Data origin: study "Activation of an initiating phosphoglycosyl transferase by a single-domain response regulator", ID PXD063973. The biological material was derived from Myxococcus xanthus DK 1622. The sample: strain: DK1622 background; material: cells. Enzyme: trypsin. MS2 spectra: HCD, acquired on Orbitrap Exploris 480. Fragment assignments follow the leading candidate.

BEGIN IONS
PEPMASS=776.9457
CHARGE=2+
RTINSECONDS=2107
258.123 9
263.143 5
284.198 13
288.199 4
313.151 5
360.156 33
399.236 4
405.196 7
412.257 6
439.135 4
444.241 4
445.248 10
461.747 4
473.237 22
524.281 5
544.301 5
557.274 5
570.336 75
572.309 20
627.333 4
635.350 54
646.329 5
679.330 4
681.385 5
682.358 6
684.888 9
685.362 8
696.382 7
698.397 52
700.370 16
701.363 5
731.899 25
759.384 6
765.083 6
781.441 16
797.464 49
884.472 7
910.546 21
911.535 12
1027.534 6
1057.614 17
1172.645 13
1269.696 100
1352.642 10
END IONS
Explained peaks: y2 +LR = 288.199, y5 +PGQ = 570.336, y6 +Q = 698.397, y7 +V = 797.464, y7++ = 399.236, y8 +L = 910.546, y9 +F = 1057.614, y10 +D = 1172.645, y11 +P = 1269.696, y11++ = 635.350, y12++ +V = 684.888, b3 +ALV = 284.198, PDF internal = 360.156, PDFL internal = 473.237, PDFLV internal = 572.309, PDFLVQ internal = 700.370
Hits:
  ALVPDFLVQPGQLR | confident, 99%
Monoisotopic mass: 1551.8773 Da
Mass error: -0.3 ppm
Share of listed intensity explained: 72%
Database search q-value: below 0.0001
Protein match: Novel STAND NTPase 3 domain-containing protein (MXAN_1907, Q1DB21)